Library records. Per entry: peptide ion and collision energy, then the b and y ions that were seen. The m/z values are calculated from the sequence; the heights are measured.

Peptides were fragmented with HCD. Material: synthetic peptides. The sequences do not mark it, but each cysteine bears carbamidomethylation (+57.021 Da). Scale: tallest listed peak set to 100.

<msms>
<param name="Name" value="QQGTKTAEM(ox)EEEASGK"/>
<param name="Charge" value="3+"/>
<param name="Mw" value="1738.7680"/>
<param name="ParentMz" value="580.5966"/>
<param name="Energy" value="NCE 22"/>
<mzs>147.113 204.134 257.124 291.166 362.203 375.169 448.687 491.246 496.229 513.208 548.727 599.251 620.289 663.298 713.822 742.333 749.331 806.362 896.367 1025.409</mzs>
<intensities>2.0 6.0 13.0 8.0 9.0 4.0 23.0 18.0 2.0 9.0 3.0 5.0 22.0 22.0 7.0 100.0 28.0 4.0 10.0 1.0</intensities>
<ion>"y1" "y2" "b2" "y3" "y4" "y7^2" "y8^2" "y5" "b9^2" "y9^2" "y10^2" "y11^2" "y6" "y12^2" "y13^2" "y14^2" "y7" "y15^2" "y8" "y9"</ion>
</msms>

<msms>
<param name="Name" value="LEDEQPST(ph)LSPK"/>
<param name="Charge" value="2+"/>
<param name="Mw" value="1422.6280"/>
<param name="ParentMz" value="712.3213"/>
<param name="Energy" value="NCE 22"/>
<mzs>243.134 244.166 331.198 358.161 444.282 487.203 591.258 615.262 655.779 712.315 809.380 937.439 1066.482 1093.445 1180.477 1181.509</mzs>
<intensities>11.0 9.0 12.0 6.0 2.0 7.0 3.0 19.0 2.0 100.0 41.0 3.0 1.0 2.0 2.0 11.0</intensities>
<ion>"b2" "y2" "y3" "b3" "y4" "b4" "y10^2" "b5" "y11^2" "b6" "y7" "y8" "y9" "b9" "b10" "y10"</ion>
</msms>

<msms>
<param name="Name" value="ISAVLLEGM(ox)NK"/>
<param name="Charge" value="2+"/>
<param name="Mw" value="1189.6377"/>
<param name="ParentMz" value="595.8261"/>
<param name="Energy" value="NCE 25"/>
<mzs>147.113 201.123 261.156 272.160 371.229 408.191 410.715 460.250 465.213 484.313 495.768 539.284 594.255 597.397 707.339 726.440 820.423 919.492 990.529 1077.561</mzs>
<intensities>3.0 21.0 4.0 30.0 51.0 3.0 4.0 3.0 35.0 25.0 2.0 2.0 53.0 8.0 85.0 4.0 100.0 28.0 35.0 30.0</intensities>
<ion>"y1" "b2" "y2" "b3" "b4" "y3" "y7^2" "y8^2" "y4" "b5" "y9^2" "y10^2" "y5" "b6" "y6" "b7" "y7" "y8" "y9" "y10"</ion>
</msms>

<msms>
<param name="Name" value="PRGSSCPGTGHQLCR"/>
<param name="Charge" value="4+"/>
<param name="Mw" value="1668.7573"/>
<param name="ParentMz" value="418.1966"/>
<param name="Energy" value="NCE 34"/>
<mzs>175.119 199.611 243.127 254.161 310.152 311.183 323.142 335.150 342.503 357.179 385.690 398.215 436.214 448.234 464.725 485.247 513.251 576.292 645.277 713.351 770.373 871.420 928.442</mzs>
<intensities>30.0 3.0 8.0 18.0 3.0 3.0 6.0 27.0 18.0 40.0 22.0 25.0 23.0 49.0 63.0 86.0 100.0 84.0 15.0 26.0 33.0 15.0 38.0</intensities>
<ion>"y1" "b4^2" "b5^2" "b2" "y8^3" "b3" "b6^2" "y2" "y9^3" "y5^2" "y6^2" "b4" "y7^2" "y3" "y8^2" "b5" "y9^2" "y4" "b6" "y5" "y6" "y7" "y8"</ion>
</msms>

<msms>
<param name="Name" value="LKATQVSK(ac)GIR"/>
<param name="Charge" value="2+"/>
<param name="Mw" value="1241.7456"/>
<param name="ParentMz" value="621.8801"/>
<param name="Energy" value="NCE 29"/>
<mzs>175.119 242.186 313.223 345.224 414.271 542.330 565.338 602.362 701.430 829.489 898.536 930.537 1001.574 1068.641</mzs>
<intensities>12.0 28.0 12.0 7.0 2.0 4.0 45.0 25.0 22.0 20.0 2.0 40.0 100.0 2.0</intensities>
<ion>"y1" "b2" "b3" "y3" "b4" "b5" "y10^2" "y5" "y6" "y7" "b8" "y8" "y9" "b10"</ion>
</msms>

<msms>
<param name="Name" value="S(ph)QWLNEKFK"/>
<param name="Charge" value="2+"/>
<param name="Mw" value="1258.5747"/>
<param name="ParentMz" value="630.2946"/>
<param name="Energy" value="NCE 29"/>
<mzs>147.113 294.181 296.064 422.276 482.144 482.766 546.795 551.319 665.362 778.446 964.525</mzs>
<intensities>26.0 25.0 12.0 18.0 16.0 25.0 8.0 12.0 53.0 100.0 79.0</intensities>
<ion>"y1" "y2" "b2" "y3" "b3" "y7^2" "y8^2" "y4" "y5" "y6" "y7"</ion>
</msms>

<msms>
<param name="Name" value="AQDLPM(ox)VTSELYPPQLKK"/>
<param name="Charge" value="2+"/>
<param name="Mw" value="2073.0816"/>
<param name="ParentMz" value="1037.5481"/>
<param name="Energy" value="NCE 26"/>
<mzs>200.103 275.208 315.130 388.292 428.214 613.403 672.302 710.456 771.371 823.945 872.418 873.519 880.487 938.000 964.495 986.603 1088.493 1115.646 1201.577 1202.678 1303.726 1364.640 1402.794 1646.882</mzs>
<intensities>5.8 5.8 31.9 2.9 11.6 5.8 5.8 91.3 7.2 100.0 4.3 14.5 27.5 11.6 1.4 5.8 2.9 2.9 8.7 8.7 14.5 17.4 5.8 15.9</intensities>
<ion>"b2" "y2" "b3" "y3" "b4" "y5" "b6" "y6" "b7" "y14^2" "b8" "y7" "y15^2" "y16^2" "b17^2" "y8" "b10" "y9" "b11" "y10" "y11" "b12" "y12" "y14"</ion>
</msms>

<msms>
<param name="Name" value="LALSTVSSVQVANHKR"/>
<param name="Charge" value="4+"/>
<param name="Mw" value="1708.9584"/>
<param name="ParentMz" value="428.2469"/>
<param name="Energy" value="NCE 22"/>
<mzs>175.119 185.128 298.213 313.180 317.854 346.865 362.714 375.876 408.898 426.744 440.273 476.278 486.292 509.286 519.794 554.316 563.310 585.361 612.844 625.353 663.368 706.884 724.421 852.480</mzs>
<intensities>2.0 9.0 4.0 2.0 3.0 3.0 5.0 14.0 2.0 20.0 2.0 16.0 10.0 2.0 29.0 6.0 100.0 3.0 5.0 5.0 6.0 7.0 3.0 2.0</intensities>
<ion>"y1" "b2" "b3" "y5^2" "y8^3" "y9^3" "y6^2" "y10^3" "y11^3" "y7^2" "y3" "y8^2" "b5" "y14^3" "y9^2" "y4" "y10^2" "b6" "y11^2" "y5" "y12^2" "y13^2" "y6" "y7"</ion>
</msms>

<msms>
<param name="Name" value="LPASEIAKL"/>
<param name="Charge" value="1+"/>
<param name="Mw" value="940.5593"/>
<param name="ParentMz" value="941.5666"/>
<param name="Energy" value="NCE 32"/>
<mzs>211.144 260.197 282.181 331.234 369.213 444.318 498.256 611.340 660.393 682.377 810.472 828.483</mzs>
<intensities>9.0 14.0 11.0 14.0 9.0 12.0 100.0 52.0 9.0 28.0 30.0 28.0</intensities>
<ion>"b2" "y2" "b3" "y3" "b4" "y4" "b5" "b6" "y6" "b7" "b8" "y8"</ion>
</msms>

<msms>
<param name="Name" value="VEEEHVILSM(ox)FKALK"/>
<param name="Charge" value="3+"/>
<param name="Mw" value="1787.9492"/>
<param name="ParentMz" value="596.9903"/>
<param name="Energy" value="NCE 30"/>
<mzs>147.113 229.118 260.197 331.234 358.161 362.169 377.220 418.711 420.736 459.329 477.278 533.820 583.354 606.397 624.262 651.884 716.405 723.331 753.433 780.926 821.929 836.415 840.465 845.448 949.499 953.549 1066.633 1165.701</mzs>
<intensities>45.5 80.7 14.8 21.6 4.5 20.5 3.4 6.8 20.5 11.4 15.9 11.4 9.1 21.6 51.1 35.2 15.9 50.0 19.3 94.3 11.4 67.0 53.4 100.0 15.9 36.4 30.7 9.1</intensities>
<ion>"y1" "b2" "y2" "y3" "b3" "b6^2" "y6^2" "b7^2" "y7^2" "y4" "y8^2" "y9^2" "y10^2" "y5" "b5" "y11^2" "y12^2" "b6" "y6" "y13^2" "b14^2" "b7" "y7" "y14^2" "b8" "y8" "y9" "y10"</ion>
</msms>

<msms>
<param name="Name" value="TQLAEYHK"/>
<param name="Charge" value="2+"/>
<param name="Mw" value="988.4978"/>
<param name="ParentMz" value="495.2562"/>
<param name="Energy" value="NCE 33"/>
<mzs>147.113 230.114 284.172 324.161 343.198 380.703 447.235 543.277 576.278 647.315 760.399 888.457</mzs>
<intensities>7.0 91.0 33.0 2.0 9.0 2.0 20.0 2.0 13.0 58.0 100.0 3.0</intensities>
<ion>"y1" "b2" "y2" "y5^2" "b3" "y6^2" "y3" "b5" "y4" "y5" "y6" "y7"</ion>
</msms>

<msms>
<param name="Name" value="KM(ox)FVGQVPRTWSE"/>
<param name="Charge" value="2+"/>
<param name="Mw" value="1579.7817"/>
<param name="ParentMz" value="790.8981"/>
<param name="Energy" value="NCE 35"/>
<mzs>148.060 235.092 276.138 423.206 522.274 678.321 707.354 775.373 806.423 874.442 1002.500 1059.522 1158.590 1305.659 1452.694</mzs>
<intensities>6.0 5.0 15.0 5.0 4.0 4.0 3.0 65.0 3.0 22.0 14.0 100.0 40.0 50.0 3.0</intensities>
<ion>"y1" "y2" "b2" "b3" "b4" "y5" "b6" "y6" "b7" "y7" "y8" "y9" "y10" "y11" "y12"</ion>
</msms>

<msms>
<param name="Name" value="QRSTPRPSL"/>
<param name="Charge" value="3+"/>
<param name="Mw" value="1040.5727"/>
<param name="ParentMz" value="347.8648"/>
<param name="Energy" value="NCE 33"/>
<mzs>132.102 186.603 219.134 285.167 316.187 363.704 372.199 455.746 457.264 472.288 473.247 569.341 670.388 757.420</mzs>
<intensities>25.0 1.0 10.0 17.0 23.0 34.0 12.0 25.0 6.0 13.0 18.0 100.0 3.0 3.0</intensities>
<ion>"y1" "b3^2" "y2" "b2" "y3" "b6^2" "b3" "b8^2" "y8^2" "y4" "b4" "y5" "y6" "y7"</ion>
</msms>